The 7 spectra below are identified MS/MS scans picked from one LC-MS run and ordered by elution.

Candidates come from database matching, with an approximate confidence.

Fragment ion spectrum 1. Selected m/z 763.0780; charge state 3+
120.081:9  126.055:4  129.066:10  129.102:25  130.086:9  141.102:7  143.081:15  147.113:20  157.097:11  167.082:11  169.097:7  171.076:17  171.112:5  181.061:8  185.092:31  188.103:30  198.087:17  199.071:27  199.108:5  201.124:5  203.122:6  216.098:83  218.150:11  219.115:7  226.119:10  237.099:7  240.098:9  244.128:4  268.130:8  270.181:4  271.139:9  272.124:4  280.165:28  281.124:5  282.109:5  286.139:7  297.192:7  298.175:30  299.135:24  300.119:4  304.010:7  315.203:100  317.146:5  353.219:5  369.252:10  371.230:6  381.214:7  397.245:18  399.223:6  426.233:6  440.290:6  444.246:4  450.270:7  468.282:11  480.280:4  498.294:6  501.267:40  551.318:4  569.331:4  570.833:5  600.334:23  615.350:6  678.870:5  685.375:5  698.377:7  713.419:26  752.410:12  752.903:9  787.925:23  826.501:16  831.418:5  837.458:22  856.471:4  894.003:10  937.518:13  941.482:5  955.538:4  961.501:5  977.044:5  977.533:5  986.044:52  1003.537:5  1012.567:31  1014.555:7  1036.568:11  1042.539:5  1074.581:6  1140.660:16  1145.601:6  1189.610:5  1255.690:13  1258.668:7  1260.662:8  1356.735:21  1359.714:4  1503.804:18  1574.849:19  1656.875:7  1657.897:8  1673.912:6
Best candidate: NTTPSIVAFTDKGEILVGEPAK (confidence 99%)
Theoretical neutral mass: 2286.2107 Da
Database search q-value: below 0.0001
Fragment assignments: 147.113 (y1) | 218.150 (y2) | 315.203 (y3) | 444.246 (y4) | 501.267 (y5) | 600.334 (y6) | 713.419 (y7) | 826.501 (y8) | 955.538 (y9) | 1012.567 (y10) | 1140.660 (y11) | 570.833 (y11^2) | 1255.690 (y12) | 1356.735 (y13) | 678.870 (y13^2) | 1503.804 (y14) | 752.410 (y14^2) | 1574.849 (y15) | 787.925 (y15^2) | 1673.912 (y16) | 837.458 (y16^2) | 894.003 (y17^2) | 937.518 (y18^2) | 986.044 (y19^2) | 1036.568 (y20^2) | 216.098 (b2) | 317.146 (b3) | 129.102 (y1-H2O) | 130.086 (y1-NH3) | 201.124 (y2-NH3) | 297.192 (y3-H2O) | 298.175 (y3-NH3) | 426.233 (y4-H2O) | 1656.875 (y16-NH3) | 977.044 (y19-H2O^2) | 977.533 (y19-NH3^2) | 198.087 (b2-H2O) | 199.071 (b2-NH3) | 299.135 (b3-H2O) | 300.119 (b3-NH3) | 188.103 (a2) | 141.102 (internal PA-CO) | 157.097 (internal VG) | 167.082 (internal PS-H2O) | 169.097 (internal PA) | 171.112 (internal VA) | 185.092 (internal PS) | 199.108 (internal TP) | 244.128 (internal DK) | 268.130 (internal TPS-H2O) | 270.181 (internal LVG) | 286.139 (internal TPS) | 371.230 (internal SIVA) | 397.245 (internal PSIV) | 399.223 (internal TPSI) | 468.282 (internal PSIVA) | 615.350 (internal PSIVAF) | 120.081 (imm F)

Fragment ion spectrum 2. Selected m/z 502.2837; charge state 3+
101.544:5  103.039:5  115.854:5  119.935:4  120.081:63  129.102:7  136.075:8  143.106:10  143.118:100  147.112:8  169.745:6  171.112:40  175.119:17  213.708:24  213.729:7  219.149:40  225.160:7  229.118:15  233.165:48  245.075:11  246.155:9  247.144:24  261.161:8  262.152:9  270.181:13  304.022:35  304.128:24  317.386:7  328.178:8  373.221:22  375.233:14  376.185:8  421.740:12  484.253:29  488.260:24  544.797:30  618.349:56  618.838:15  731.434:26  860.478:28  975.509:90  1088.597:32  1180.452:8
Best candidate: GIVFIDEIDKISR (confidence 99%)
Theoretical neutral mass: 1503.8297 Da
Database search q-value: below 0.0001
Fragment assignments: 175.119 (y1) | 262.152 (y2) | 375.233 (y3) | 618.349 (y5) | 731.434 (y6) | 860.478 (y7) | 975.509 (y8) | 488.260 (y8^2) | 1088.597 (y9) | 544.797 (y9^2) | 171.112 (b2) | 270.181 (b3) | 421.740 (y7-H2O^2) | 143.118 (a2) | 219.149 (internal VF-CO) | 229.118 (internal ID) | 233.165 (internal FI-CO) | 245.075 (internal DE) | 247.144 (internal VF) | 261.161 (internal FI) | 376.185 (internal FID) | 120.081 (imm F)

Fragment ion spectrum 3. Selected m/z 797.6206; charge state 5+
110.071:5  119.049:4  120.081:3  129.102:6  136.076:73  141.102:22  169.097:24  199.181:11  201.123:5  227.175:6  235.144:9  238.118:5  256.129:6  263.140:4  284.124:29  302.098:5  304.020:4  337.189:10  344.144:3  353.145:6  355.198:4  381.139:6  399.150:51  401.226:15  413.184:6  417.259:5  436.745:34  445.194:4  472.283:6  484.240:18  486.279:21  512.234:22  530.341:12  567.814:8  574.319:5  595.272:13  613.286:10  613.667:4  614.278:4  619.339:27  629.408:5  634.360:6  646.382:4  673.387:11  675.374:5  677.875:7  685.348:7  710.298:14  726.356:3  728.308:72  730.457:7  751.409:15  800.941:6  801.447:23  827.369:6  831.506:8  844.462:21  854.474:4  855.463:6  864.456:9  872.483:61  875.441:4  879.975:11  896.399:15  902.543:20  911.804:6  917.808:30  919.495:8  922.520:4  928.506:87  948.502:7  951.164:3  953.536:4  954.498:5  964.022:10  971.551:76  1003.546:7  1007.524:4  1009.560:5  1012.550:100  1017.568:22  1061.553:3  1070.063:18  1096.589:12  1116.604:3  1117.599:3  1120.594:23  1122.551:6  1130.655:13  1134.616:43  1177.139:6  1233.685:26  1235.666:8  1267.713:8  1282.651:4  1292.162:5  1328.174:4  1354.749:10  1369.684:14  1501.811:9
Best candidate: KGSITSVQAVYVPADDLTDPAPASVFSHLDATTVLNRK (confidence 99%)
Theoretical neutral mass: 3983.0640 Da
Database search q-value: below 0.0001
Fragment assignments: 417.259 (y3) | 530.341 (y4) | 629.408 (y5) | 730.457 (y6) | 831.506 (y7) | 902.543 (y8) | 1017.568 (y9) | 1130.655 (y10) | 1267.713 (y11) | 634.360 (y11^2) | 1354.749 (y12) | 677.875 (y12^2) | 1501.811 (y13) | 751.409 (y13^2) | 800.941 (y14^2) | 844.462 (y15^2) | 879.975 (y16^2) | 928.506 (y17^2) | 619.339 (y17^3) | 964.022 (y18^2) | 1012.550 (y19^2) | 675.374 (y19^3) | 1070.063 (y20^2) | 1120.594 (y21^2) | 1177.139 (y22^2) | 1292.162 (y24^2) | 917.808 (y26^3) | 574.319 (b6) | 673.387 (b7) | 801.447 (b8) | 401.226 (b8^2) | 872.483 (b9) | 436.745 (b9^2) | 971.551 (b10) | 486.279 (b10^2) | 1134.616 (b11) | 567.814 (b11^2) | 1233.685 (b12) | 129.102 (y1-H2O) | 919.495 (y17-H2O^2) | 1003.546 (y19-H2O^2) | 1061.553 (y20-NH3^2) | 169.097 (b2-NH3) | 256.129 (b3-NH3) | 235.144 (b5-H2O^2) | 854.474 (b9-H2O) | 855.463 (b9-NH3) | 953.536 (b10-H2O) | 1116.604 (b11-H2O) | 1117.599 (b11-NH3) | 201.123 (internal SI) | 263.140 (internal VY) | 284.124 (internal PAD) | 302.098 (internal ADD) | 337.189 (internal PAPA) | 344.144 (internal DDL) | 355.198 (internal PASV) | 399.150 (internal PADD) | 445.194 (internal DDLT) | 512.234 (internal PADDL) | 613.286 (internal PADDLT) | 110.071 (imm H) | 120.081 (imm F) | 136.076 (imm Y)

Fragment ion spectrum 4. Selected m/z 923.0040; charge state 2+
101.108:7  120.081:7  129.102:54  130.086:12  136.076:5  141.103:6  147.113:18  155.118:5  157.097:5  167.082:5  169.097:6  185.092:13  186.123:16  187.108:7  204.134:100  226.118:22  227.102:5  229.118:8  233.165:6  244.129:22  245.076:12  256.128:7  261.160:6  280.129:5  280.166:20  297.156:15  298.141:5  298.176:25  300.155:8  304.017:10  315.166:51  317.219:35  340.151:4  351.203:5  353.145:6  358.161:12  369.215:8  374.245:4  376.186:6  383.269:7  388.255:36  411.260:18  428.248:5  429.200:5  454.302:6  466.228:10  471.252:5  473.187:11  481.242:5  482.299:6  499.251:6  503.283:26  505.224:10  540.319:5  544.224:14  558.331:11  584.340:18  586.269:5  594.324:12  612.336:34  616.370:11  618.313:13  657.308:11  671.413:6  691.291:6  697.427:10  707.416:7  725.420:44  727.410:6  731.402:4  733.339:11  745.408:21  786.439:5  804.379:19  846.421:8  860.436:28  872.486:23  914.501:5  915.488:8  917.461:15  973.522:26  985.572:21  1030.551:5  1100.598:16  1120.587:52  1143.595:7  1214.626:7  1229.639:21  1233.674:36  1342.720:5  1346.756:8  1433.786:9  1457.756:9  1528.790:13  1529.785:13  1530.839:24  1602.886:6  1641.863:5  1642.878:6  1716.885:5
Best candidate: KDAPSIIFIDEIDAIGK (confidence 99%)
Theoretical neutral mass: 1843.9931 Da
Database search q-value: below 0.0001
Fragment assignments: 147.113 (y1) | 204.134 (y2) | 317.219 (y3) | 388.255 (y4) | 503.283 (y5) | 616.370 (y6) | 745.408 (y7) | 860.436 (y8) | 973.522 (y9) | 1120.587 (y10) | 1233.674 (y11) | 1346.756 (y12) | 1433.786 (y13) | 1530.839 (y14) | 244.129 (b2) | 315.166 (b3) | 499.251 (b5) | 612.336 (b6) | 725.420 (b7) | 872.486 (b8) | 985.572 (b9) | 1100.598 (b10) | 1229.639 (b11) | 1342.720 (b12) | 1457.756 (b13) | 1528.790 (b14) | 1641.863 (b15) | 129.102 (y1-H2O) | 130.086 (y1-NH3) | 186.123 (y2-H2O) | 187.108 (y2-NH3) | 226.118 (b2-H2O) | 227.102 (b2-NH3) | 297.156 (b3-H2O) | 298.141 (b3-NH3) | 481.242 (b5-H2O) | 594.324 (b6-H2O) | 101.108 (a1) | 584.340 (a6) | 697.427 (a7) | 141.103 (internal AP-CO) | 157.097 (internal PS-CO) | 167.082 (internal PS-H2O) | 169.097 (internal AP) | 185.092 (internal PS) | 229.118 (internal ID) | 233.165 (internal IF-CO) | 245.076 (internal DE) | 256.128 (internal APS) | 261.160 (internal IF) | 280.166 (internal PSI-H2O) | 298.176 (internal PSI) | 300.155 (internal IDA) | 340.151 (internal IDE-H2O) | 358.161 (internal IDE) | 369.215 (internal APSI) | 374.245 (internal IIF) | 376.186 (internal FID) | 411.260 (internal PSII) | 429.200 (internal EIDA) | 473.187 (internal DEID) | 558.331 (internal PSIIF) | 671.413 (internal PSIIFI) | 120.081 (imm F) | 1529.785 (b14 M+1) | 1642.878 (b15 M+1)

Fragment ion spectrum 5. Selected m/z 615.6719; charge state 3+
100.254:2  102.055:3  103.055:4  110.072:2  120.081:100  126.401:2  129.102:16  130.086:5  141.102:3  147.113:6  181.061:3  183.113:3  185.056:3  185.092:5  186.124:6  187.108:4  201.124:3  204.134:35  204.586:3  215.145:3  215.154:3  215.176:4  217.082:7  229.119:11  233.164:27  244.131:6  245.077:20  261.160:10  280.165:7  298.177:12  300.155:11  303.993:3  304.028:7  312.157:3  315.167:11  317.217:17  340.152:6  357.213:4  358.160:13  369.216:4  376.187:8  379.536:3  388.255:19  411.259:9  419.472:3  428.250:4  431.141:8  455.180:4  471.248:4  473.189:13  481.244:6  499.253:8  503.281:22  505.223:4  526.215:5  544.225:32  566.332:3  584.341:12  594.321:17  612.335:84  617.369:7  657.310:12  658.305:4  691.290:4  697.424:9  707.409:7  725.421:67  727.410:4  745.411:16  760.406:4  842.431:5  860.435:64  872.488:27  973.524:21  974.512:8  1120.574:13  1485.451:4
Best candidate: KDAPSIIFIDEIDAIGK (confidence 99%)
Theoretical neutral mass: 1843.9931 Da
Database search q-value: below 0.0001
Fragment assignments: 147.113 (y1) | 204.134 (y2) | 317.217 (y3) | 388.255 (y4) | 503.281 (y5) | 745.411 (y7) | 860.435 (y8) | 973.524 (y9) | 1120.574 (y10) | 244.131 (b2) | 315.167 (b3) | 499.253 (b5) | 612.335 (b6) | 725.421 (b7) | 872.488 (b8) | 129.102 (y1-H2O) | 130.086 (y1-NH3) | 186.124 (y2-H2O) | 187.108 (y2-NH3) | 727.410 (y7-H2O) | 842.431 (y8-H2O) | 481.244 (b5-H2O) | 594.321 (b6-H2O) | 707.409 (b7-H2O) | 584.341 (a6) | 697.424 (a7) | 183.113 (internal SI-H2O) | 185.092 (internal PS) | 201.124 (internal SI) | 217.082 (internal DE-CO) | 229.119 (internal ID) | 233.164 (internal IF-CO) | 245.077 (internal DE) | 261.160 (internal IF) | 280.165 (internal PSI-H2O) | 298.177 (internal PSI) | 300.155 (internal IDA) | 340.152 (internal IDE-H2O) | 358.160 (internal IDE) | 369.216 (internal APSI) | 376.187 (internal FID) | 411.259 (internal PSII) | 471.248 (internal IDEI) | 473.189 (internal DEID) | 102.055 (imm E) | 120.081 (imm F)

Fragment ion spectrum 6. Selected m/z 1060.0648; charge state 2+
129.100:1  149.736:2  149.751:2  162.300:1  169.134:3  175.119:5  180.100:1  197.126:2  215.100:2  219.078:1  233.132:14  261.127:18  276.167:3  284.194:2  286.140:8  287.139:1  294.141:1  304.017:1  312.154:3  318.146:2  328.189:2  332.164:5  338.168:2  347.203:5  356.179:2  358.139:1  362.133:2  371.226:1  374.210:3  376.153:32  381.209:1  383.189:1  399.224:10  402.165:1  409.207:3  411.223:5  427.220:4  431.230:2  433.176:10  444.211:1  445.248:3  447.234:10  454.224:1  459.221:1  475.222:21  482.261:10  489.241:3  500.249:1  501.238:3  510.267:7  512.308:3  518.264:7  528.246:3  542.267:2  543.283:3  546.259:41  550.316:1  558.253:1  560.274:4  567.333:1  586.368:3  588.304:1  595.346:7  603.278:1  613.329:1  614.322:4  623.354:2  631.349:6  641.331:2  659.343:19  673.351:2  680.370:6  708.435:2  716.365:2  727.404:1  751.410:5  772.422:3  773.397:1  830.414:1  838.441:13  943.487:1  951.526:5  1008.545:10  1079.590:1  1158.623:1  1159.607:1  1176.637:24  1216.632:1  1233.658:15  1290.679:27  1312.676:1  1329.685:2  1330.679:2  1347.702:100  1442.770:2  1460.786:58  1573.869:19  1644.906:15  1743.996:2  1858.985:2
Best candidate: M[Oxidation]IDVAIIGGGPAGLSAGLYATR (confidence 99%)
Theoretical neutral mass: 2118.1143 Da
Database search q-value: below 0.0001
Fragment assignments: 175.119 (y1) | 276.167 (y2) | 347.203 (y3) | 510.267 (y4) | 623.354 (y5) | 680.370 (y6) | 751.410 (y7) | 838.441 (y8) | 951.526 (y9) | 1008.545 (y10) | 1079.590 (y11) | 1176.637 (y12) | 1233.658 (y13) | 1290.679 (y14) | 1347.702 (y15) | 1460.786 (y16) | 1573.869 (y17) | 1644.906 (y18) | 261.127 (b2) | 376.153 (b3) | 475.222 (b4) | 546.259 (b5) | 659.343 (b6) | 772.422 (b7) | 943.487 (b10) | 1158.623 (y12-H2O) | 1159.607 (y12-NH3) | 1216.632 (y13-NH3) | 1329.685 (y15-H2O) | 1330.679 (y15-NH3) | 1442.770 (y16-H2O) | 312.154 (b3-CH4SO) | 358.139 (b3-H2O) | 411.223 (b4-CH4SO) | 482.261 (b5-CH4SO) | 528.246 (b5-H2O) | 595.346 (b6-CH4SO) | 641.331 (b6-H2O) | 233.132 (a2) | 518.264 (a5) | 631.349 (a6) | 284.194 (internal VAI) | 286.140 (internal DVA) | 328.189 (internal IDV) | 399.224 (internal IDVA)

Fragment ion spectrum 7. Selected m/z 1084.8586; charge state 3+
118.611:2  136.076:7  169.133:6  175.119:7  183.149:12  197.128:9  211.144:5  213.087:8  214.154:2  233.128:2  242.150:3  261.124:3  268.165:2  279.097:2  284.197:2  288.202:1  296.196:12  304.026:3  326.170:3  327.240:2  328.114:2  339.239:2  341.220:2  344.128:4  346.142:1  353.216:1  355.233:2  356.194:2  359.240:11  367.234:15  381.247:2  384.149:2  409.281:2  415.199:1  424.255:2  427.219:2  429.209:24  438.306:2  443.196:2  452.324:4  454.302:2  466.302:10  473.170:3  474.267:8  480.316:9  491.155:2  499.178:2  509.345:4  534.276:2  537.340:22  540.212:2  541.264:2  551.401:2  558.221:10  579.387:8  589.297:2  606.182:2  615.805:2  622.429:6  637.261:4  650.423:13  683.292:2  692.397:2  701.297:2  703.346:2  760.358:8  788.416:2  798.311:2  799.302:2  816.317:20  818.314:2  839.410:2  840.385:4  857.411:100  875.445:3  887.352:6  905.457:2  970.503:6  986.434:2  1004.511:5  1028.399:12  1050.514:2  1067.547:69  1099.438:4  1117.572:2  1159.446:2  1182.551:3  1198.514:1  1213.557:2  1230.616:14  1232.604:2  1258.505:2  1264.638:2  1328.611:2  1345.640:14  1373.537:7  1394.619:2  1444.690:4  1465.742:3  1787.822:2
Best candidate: LGIPVVAPLDTNC[Carbamidomethyl]DPDMVDYPIPGNDDAIR (confidence 99%)
Theoretical neutral mass: 3251.5479 Da
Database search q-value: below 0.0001
Fragment assignments: 175.119 (y1) | 288.202 (y2) | 359.240 (y3) | 474.267 (y4) | 589.297 (y5) | 703.346 (y6) | 760.358 (y7) | 857.411 (y8) | 429.209 (y8^2) | 970.503 (y9) | 1067.547 (y10) | 534.276 (y10^2) | 1230.616 (y11) | 615.805 (y11^2) | 1345.640 (y12) | 1444.690 (y13) | 1787.822 (y16) | 284.197 (b3) | 381.247 (b4) | 480.316 (b5) | 579.387 (b6) | 650.423 (b7) | 1465.742 (b14) | 839.410 (y8-H2O) | 840.385 (y8-NH3) | 1050.514 (y10-NH3) | 1328.611 (y12-NH3) | 452.324 (a5) | 622.429 (a7) | 169.133 (internal PV-CO) | 183.149 (internal IP-CO) | 197.128 (internal PV) | 211.144 (internal IP) | 213.087 (internal DP) | 233.128 (internal YP-CO) | 261.124 (internal YP) | 268.165 (internal GIP) | 279.097 (internal DY) | 296.196 (internal PVV) | 326.170 (internal PLD) | 328.114 (internal DPD) | 344.128 (internal PDM) | 346.142 (internal DMV) | 367.234 (internal GIPV) | 384.149 (internal PGND) | 409.281 (internal IPVV) | 427.219 (internal PLDT) | 443.196 (internal PDMV) | 491.155 (internal DTNC[Carbamidomethyl]) | 499.178 (internal PGNDD) | 541.264 (internal PLDTN) | 558.221 (internal PDMVD) | 136.076 (imm Y)

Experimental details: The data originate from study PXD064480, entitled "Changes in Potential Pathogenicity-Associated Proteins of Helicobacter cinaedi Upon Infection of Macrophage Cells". The sample is from Helicobacter cinaedi CCUG 18818 = ATCC BAA-847. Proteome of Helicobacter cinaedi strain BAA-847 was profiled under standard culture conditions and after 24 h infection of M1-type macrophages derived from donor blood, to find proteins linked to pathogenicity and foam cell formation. Conditions of this sample: strain: ATCC BAA-847. Enzyme: trypsin. Data were collected on Q Exactive HF.